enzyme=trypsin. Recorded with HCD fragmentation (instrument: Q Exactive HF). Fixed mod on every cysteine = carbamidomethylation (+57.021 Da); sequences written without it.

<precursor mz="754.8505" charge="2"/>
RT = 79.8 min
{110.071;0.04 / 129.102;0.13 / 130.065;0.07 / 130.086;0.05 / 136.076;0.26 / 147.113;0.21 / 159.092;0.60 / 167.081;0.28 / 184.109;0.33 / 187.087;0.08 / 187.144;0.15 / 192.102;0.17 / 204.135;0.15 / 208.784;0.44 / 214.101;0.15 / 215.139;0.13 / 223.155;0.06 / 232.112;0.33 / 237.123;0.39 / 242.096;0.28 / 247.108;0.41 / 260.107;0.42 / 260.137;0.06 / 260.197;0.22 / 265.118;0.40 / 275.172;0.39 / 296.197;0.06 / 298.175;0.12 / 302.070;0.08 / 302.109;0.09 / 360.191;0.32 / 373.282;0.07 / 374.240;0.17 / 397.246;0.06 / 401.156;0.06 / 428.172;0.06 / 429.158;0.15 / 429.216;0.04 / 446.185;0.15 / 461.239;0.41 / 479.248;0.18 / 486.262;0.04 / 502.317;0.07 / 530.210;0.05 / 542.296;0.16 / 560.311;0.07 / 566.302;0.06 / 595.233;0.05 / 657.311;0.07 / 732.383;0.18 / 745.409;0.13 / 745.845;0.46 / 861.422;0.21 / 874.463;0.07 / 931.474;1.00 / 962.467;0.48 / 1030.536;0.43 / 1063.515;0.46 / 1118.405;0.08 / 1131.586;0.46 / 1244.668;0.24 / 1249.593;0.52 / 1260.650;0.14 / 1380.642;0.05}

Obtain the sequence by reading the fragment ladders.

The precursor ion at m/z 754.8505 carries charge 2+, so its neutral mass is 1507.686 Da.

y ladder from the C-terminus, baseline water + proton = 19.018:
y1 147.113: +128.095 = K
y2 260.197: +113.084 = L/I
y3 373.282: +113.085 = L/I
y(n) 732.383: +359.101 = a gap (residues unknown)
y(n) 861.422: +129.039 = E
y(n) 962.467: +101.045 = T
y(n) 1063.515: +101.048 = T
y(n) 1249.593: +186.078 = W
y(n) 1380.642: +131.049 = M
The gap from the last y ion to the whole peptide (MH+) is 128.05, which corresponds to Q

We read the b series from the N-terminus, starting from a proton (1.007):
b2 260.107: +259.100 = perhaps C(+57.02) + V, or M + Q (order unknown)
b3 446.185: +186.078 = W

The steps fix QMWTTE<gap 359.101>LLK, where a mass stands for residues that they leave open. Each L may be isoleucine.

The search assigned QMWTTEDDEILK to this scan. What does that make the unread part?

Gap 359.101 -> DDE (359.096)
Its calculated mass is 1507.686 Da, and the precursor gives 1507.686.

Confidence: very high
Ions assigned:
129.10 → y1-18
130.09 → y1-17
147.11 → y1
159.09 → immonium W
232.11 → a2
242.10 → b2-18
260.11 → b2
260.20 → y2
373.28 → y3
428.17 → b3-18
429.16 → b3-17
446.19 → b3
530.21 → b4-17
732.38 → y6
745.85 → p-18^2+
861.42 → y7
962.47 → y8
1063.52 → y9
1118.41 → b9-18
1249.59 → y10
1380.64 → y11
Likely also present: YTLTVGEEELVAGK (2+), giving y2 204.14, b2 265.12, y3 275.17, y4 374.24, b4 479.25, y7 745.41, y9 931.47, y10 1030.54, y11 1131.59, y12 1244.67